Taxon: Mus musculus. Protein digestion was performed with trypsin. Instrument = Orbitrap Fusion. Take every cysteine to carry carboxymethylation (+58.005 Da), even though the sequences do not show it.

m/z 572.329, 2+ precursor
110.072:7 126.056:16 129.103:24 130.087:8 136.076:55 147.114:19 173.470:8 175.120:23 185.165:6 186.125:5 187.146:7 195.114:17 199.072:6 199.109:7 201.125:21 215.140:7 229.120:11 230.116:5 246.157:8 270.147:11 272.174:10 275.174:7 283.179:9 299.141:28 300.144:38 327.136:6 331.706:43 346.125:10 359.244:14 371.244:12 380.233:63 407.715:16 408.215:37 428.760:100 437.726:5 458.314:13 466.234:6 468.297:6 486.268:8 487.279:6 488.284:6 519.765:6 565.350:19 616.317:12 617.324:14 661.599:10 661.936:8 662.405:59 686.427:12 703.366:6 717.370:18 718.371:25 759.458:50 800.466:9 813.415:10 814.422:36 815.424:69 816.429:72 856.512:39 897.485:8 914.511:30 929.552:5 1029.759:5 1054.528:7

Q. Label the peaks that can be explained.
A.
| m/z | ion |
|---|---|
| 175.120 | y1 |
| 371.244 | y3 |
| 468.297 | y4 |
| 565.350 | y5 |
| 283.179 | y5²⁺ |
| 662.405 | y6 |
| 331.706 | y6²⁺ |
| 759.458 | y7 |
| 380.233 | y7²⁺ |
| 856.512 | y8 |
| 428.760 | y8²⁺ |
| 270.147 | b3-H2O |

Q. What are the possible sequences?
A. SSLPPPPPPVR
Reliability: almost certain, 99%

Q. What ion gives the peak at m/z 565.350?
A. mz=565.350; ion=y5; description=the last 5 residues (PPPVR), charge 1+

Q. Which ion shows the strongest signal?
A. Ion y8²⁺ is the peak at m/z 428.760: the last 8 residues (PPPPPPVR), charge 2+.

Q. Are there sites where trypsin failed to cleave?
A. Missed cleavages: none.